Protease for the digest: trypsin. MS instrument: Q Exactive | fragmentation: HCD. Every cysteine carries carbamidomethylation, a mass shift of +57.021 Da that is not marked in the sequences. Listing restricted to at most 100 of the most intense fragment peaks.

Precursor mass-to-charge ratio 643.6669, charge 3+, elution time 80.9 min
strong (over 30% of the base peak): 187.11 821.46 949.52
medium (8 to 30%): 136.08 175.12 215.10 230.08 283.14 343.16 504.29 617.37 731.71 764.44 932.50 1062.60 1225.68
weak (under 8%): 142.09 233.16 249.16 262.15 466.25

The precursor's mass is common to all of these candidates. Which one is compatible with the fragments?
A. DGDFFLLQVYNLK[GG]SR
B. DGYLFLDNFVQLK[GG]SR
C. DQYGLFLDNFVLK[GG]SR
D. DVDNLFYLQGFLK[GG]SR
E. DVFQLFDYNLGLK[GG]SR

DVDNLFYLQGFLK[GG]SR, option D. The number of matched b and y ions is 5 for A, 4 for B, 4 for C, 10 for D and 5 for E.

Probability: 99%
Annotation: {"136.08": "immonium Y", "175.12": "y1", "187.11": "a2", "215.10": "b2", "230.08": "internal DN", "262.15": "y2", "343.16": "internal DNL", "466.25": "y7-H2O++", "504.29": "y3", "617.37": "y4", "764.44": "y5", "821.46": "y6", "932.50": "y7-NH3", "949.52": "y7", "1062.60": "y8", "1225.68": "y9"}